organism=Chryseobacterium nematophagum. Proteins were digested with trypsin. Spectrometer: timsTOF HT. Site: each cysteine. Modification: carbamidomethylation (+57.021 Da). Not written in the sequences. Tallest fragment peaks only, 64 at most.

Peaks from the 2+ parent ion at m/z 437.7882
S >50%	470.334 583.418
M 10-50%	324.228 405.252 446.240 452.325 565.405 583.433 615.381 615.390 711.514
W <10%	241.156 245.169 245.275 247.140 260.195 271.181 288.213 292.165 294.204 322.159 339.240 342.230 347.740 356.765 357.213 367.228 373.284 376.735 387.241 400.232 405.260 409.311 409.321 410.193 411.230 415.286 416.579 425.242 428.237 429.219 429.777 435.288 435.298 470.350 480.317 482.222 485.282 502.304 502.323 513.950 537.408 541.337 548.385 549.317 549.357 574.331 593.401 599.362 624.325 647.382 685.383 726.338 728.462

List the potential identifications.
YKIPLIK - 90%

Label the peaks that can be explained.
470.334  y4
583.418  y5
711.514  y6
405.252  b3
324.228  int. IPL
452.325  y4-H2O
615.390  b5
292.165  b2
373.284  y3
387.241  b3-H2O
260.195  y2
502.304  b4
728.462  b6
339.240  int. KIP
485.282  b4-NH3

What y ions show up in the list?
y2, y3, y4, y5 and y6.

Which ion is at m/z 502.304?
What appears at m/z 502.304 is b4, namely the first 4 residues (YKIP), charge 1+.

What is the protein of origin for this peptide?
Glycosyl hydrolase (D1631_10205, A0A3M7TL98), residues 154 to 160 (shared; other genes: 1).